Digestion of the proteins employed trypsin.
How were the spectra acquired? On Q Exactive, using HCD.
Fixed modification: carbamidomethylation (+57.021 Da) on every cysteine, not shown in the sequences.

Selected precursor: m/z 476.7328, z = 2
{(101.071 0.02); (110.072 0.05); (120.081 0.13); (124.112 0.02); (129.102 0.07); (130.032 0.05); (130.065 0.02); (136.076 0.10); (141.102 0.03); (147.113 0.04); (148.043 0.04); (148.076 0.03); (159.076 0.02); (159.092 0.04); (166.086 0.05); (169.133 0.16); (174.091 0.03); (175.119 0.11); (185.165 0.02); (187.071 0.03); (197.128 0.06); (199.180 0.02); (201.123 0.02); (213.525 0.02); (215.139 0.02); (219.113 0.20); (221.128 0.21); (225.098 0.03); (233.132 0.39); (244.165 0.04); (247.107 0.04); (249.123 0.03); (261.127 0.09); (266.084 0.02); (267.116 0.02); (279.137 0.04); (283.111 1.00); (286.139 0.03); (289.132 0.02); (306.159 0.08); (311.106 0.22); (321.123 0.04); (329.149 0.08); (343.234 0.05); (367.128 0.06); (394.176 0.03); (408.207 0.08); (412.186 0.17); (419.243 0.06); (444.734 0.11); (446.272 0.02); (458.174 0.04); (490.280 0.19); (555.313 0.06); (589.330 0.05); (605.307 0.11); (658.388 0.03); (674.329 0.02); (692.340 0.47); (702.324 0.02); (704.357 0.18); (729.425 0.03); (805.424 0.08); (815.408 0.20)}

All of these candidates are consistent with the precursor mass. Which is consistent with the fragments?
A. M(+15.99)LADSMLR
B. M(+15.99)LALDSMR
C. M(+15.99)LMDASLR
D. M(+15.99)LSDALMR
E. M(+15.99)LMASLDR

Result: D, M(+15.99)LSDALMR. Matching the b and y ions to the spectrum gives 5 for A, 5 for B, 5 for C, 8 for D and 4 for E.

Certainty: almost certain, 99%
Fragment ions: 175.12 (y1), 306.16 (y2), 419.24 (y3), 490.28 (y4), 605.31 (y5), 692.34 (y6), 805.42 (y7), 261.13 (b2), 289.13 (y2-NH3), 674.33 (y6-H2O), 197.13 (b2-CH4SO), 233.13 (a2), 444.73 (precursor-CH4SO++)